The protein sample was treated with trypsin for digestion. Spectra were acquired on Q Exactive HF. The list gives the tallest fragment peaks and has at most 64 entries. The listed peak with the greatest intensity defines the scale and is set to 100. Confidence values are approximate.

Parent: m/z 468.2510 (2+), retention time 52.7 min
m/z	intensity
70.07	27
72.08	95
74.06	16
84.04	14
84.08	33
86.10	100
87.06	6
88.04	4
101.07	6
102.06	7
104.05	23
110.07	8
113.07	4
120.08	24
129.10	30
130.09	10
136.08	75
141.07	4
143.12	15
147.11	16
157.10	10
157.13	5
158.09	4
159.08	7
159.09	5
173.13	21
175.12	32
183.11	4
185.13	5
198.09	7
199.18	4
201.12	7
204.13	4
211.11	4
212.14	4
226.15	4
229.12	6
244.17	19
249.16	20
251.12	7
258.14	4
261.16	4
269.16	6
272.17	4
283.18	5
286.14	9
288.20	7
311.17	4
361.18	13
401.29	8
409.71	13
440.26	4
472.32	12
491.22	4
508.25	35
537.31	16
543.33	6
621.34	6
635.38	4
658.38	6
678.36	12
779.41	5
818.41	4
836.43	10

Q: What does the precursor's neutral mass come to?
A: 934.487 Da, found by subtracting 1.00728 from the m/z and multiplying the difference by 2.

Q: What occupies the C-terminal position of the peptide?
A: Residue: arginine (R).

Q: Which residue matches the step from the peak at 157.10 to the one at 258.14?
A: The spacing of 101.04 matches threonine (T), whose residue mass is 101.05.

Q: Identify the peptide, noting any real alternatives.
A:
#1 VGTGIFGER (confidence 0.99)

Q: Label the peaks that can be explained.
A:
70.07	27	n/a
72.08	95	V immonium
74.06	16	T immonium
84.04	14	E-H2O immonium
84.08	33	n/a
86.10	100	L/I immonium
87.06	6	n/a
88.04	4	n/a
101.07	6	n/a
102.06	7	E immonium
104.05	23	n/a
110.07	8	n/a
113.07	4	n/a
120.08	24	F immonium
129.10	30	a2
130.09	10	n/a
136.08	75	n/a
141.07	4	int GT-H2O
143.12	15	n/a
147.11	16	n/a
157.10	10	b2
157.13	5	n/a
158.09	4	y1-NH3
159.08	7	int GT
159.09	5	n/a
173.13	21	n/a
175.12	32	y1
183.11	4	n/a
185.13	5	n/a
198.09	7	n/a
199.18	4	n/a
201.12	7	n/a
204.13	4	n/a
211.11	4	n/a
212.14	4	n/a
226.15	4	n/a
229.12	6	n/a
244.17	19	n/a
249.16	20	n/a
251.12	7	n/a
258.14	4	b3
261.16	4	n/a
269.16	6	n/a
272.17	4	n/a
283.18	5	n/a
286.14	9	n/a
288.20	7	n/a
311.17	4	y5^2
361.18	13	y3
401.29	8	n/a
409.71	13	y8-H2O^2
440.26	4	n/a
472.32	12	n/a
491.22	4	y4-NH3
508.25	35	y4
537.31	16	n/a
543.33	6	n/a
621.34	6	y5
635.38	4	n/a
658.38	6	n/a
678.36	12	y6
779.41	5	y7
818.41	4	n/a
836.43	10	y8

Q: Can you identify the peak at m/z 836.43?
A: The identity of the m/z 836.43 peak is y8: the last 8 residues (GTGIFGER), charge 1+.

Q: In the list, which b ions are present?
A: b2 and b3.

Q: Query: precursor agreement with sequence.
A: Theory gives m/z 468.2509; the error is then +0.2 ppm.

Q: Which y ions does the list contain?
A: y1, y3, y4, y5, y6, y7 and y8.